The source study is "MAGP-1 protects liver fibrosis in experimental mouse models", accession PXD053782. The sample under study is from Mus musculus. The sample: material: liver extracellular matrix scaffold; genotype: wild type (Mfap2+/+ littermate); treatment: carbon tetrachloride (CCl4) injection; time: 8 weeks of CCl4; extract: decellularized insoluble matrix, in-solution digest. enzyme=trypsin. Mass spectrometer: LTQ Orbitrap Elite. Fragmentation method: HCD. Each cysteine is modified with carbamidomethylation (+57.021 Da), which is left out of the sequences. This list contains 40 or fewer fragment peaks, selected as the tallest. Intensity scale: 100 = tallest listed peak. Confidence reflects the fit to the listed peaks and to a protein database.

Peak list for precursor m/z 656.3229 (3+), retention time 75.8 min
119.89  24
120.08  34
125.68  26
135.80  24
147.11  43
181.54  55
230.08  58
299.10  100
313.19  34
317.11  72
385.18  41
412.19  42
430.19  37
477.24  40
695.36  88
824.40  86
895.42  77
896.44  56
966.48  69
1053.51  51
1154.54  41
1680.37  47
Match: DNSIIAQATSAAEAFCAVK (confidence 99%)
Molecular formula: C83H135N23O30S; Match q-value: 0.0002; Protein: Interferon gamma inducible protein 47 (Ifi47, Q99M59); Protein positions: 361-379; Organism: Mus musculus; Precursor neutral mass: 1965.947 Da; Residues the ladder does not order: D1-N2, I5-A8, A14-F15, C16-V18
Fragment annotation:
119.89  24 (?)
120.08  34 (imm(F))
125.68  26 (?)
135.80  24 (?)
147.11  43 (y(1)+)
181.54  55 (?)
230.08  58 (b(2)+)
299.10  100 (b(3)-H2O+)
313.19  34 (internal-IAQ)
317.11  72 (b(3)+)
385.18  41 (?)
412.19  42 (b(4)-H2O+)
430.19  37 (b(4)+)
477.24  40 (y(4)+)
695.36  88 (y(6)+)
824.40  86 (y(7)+)
895.42  77 (y(8)+)
896.44  56 (b(9)-H2O+)
966.48  69 (y(9)+)
1053.51  51 (y(10)+)
1154.54  41 (y(11)+)
1680.37  47 (?)